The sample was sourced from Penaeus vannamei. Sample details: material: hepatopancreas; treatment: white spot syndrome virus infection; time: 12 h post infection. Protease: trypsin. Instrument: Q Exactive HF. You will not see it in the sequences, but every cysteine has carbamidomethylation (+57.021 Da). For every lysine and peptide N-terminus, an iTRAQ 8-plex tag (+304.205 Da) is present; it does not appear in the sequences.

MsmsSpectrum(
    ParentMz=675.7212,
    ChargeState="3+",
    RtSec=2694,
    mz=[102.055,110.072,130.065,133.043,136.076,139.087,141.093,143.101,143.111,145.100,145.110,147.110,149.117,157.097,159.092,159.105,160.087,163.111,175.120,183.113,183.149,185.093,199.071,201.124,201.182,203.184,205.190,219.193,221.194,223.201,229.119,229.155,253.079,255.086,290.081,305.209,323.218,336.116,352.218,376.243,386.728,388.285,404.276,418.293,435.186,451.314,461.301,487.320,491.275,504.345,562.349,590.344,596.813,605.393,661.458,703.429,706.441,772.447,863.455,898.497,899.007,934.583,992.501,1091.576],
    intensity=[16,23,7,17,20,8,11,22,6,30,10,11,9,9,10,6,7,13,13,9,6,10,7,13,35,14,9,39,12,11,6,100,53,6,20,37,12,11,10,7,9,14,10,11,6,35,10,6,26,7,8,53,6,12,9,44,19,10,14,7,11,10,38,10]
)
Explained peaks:
y2 +PL	229.155
y3 +K	661.458
y6 +TTA	934.583
b2 +GE	491.275
b3 +V	590.344
b4 +I	703.429
b5 +C	863.455
b6 +E	992.501
b7 +V	1091.576
b11²⁺	899.007
a3	562.349
internal TAK	605.393
internal TTAK	706.441
imm(E)	102.055
imm(C(cam))	133.043
Sequences that fit:
1. GEVICEVTTAKPL, 99%
Bonds covered: 8 of 12 | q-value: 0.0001 | Protein's organism: Penaeus vannamei | Cleavage: one end was not made by the enzyme | Stretches of unproven order: G1-E2, T8-A10, P12-L13